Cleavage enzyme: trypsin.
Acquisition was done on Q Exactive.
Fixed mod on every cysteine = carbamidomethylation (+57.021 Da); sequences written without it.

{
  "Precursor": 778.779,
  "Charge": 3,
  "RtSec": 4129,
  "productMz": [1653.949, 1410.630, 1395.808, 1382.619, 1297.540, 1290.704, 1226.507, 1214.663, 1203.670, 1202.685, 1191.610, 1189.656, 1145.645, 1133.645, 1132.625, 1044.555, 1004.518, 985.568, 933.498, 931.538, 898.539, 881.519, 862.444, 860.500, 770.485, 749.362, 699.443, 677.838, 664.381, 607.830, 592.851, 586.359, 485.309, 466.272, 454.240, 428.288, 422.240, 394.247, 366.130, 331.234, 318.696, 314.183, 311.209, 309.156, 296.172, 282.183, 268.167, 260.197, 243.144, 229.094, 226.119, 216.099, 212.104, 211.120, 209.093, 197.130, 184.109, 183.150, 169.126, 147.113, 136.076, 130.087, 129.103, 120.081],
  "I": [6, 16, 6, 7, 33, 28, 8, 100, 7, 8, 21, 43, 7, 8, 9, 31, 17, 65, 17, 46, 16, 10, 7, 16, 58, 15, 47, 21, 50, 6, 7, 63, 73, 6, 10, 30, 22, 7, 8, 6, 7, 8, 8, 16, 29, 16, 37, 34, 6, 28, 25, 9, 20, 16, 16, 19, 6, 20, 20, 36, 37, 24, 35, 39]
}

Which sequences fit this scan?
{"NKPNPIPVALTGFSQALTGPALK": "99%"}

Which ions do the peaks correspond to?
147.113 y1 | 260.197 y2 | 331.234 y3 | 428.288 y4 | 485.309 y5 | 586.359 y6 | 699.443 y7 | 770.485 y8 | 898.539 y9 | 985.568 y10 | 1132.625 y11 | 1189.656 y12 | 1290.704 y13 | 243.144 b2 | 454.240 b4 | 664.381 b6 | 860.500 b8 | 931.538 b9 | 466.272 b9^2 | 1202.685 b12 | 129.103 y1-18 | 130.087 y1-17 | 881.519 y9-17 | 226.119 b2-17 | 422.240 b8-17^2 | 592.851 b12-18^2 | 184.109 internal PN-28 | 197.130 internal PV | 212.104 internal PN | 216.099 internal SQ | 268.167 internal PVA | 282.183 internal PAL | 309.156 internal PNP | 120.081 imm(F)